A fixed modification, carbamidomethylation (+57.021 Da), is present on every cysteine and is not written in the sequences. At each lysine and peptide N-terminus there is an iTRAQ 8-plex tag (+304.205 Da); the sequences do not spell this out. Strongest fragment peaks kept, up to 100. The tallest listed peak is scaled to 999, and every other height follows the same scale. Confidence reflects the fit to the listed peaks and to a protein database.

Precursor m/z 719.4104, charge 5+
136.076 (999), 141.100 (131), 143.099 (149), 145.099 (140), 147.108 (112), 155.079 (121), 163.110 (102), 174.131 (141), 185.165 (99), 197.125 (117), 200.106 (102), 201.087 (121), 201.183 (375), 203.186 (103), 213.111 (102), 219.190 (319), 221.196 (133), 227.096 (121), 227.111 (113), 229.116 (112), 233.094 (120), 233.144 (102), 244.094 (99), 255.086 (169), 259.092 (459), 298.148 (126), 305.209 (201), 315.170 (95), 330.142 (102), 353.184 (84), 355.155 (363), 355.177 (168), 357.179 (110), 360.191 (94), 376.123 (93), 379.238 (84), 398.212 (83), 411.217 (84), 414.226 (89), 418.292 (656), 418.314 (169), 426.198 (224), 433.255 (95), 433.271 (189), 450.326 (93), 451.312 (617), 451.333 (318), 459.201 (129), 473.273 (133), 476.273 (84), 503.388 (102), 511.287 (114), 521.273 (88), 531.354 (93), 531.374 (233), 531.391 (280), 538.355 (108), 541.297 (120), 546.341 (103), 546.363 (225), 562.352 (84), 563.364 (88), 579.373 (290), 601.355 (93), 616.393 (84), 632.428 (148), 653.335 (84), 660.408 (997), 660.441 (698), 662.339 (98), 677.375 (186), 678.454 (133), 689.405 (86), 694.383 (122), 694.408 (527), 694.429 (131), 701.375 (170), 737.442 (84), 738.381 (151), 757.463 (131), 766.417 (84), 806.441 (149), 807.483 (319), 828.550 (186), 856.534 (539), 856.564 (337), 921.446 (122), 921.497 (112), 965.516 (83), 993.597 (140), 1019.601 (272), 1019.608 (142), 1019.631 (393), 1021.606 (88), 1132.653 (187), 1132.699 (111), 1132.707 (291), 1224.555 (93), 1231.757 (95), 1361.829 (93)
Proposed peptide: LLEPVYLVEIQAPEQALGGIYSVLNQK, fairly high, 90%
Modifications: only the fixed ones
Formula: C152[13C]14H270N38[15N]2O47
Calculated mass: 3592.0377 Da
Backbone bonds with an ion: 10 of 26
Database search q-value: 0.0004
Observed mass: 3592.016 Da
Order not shown by the fragments: E9-N25
Explained peaks:
451.312: y1+
579.373: y2+
418.292: b1+
531.374: b2+
660.408: b3+
757.463: b4+
856.534: b5+
1019.608: b6+
1132.699: b7+
1231.757: b8+
562.352: y2-NH3+
503.388: a2+
632.428: a3+
355.155: int PEQ
473.273: int PVYL
701.375: int PVYLVE
136.076: imm Y
305.209: cleaved tag

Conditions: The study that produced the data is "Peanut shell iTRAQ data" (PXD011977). This one is from Arachis hypogaea. Sample details: run type: fraction series; material: shell; extract: high-pH reversed-phase peptide fraction; itraq channels: mixed treatment conditions. Proteolysis was carried out with trypsin. Instrument | TripleTOF 5600.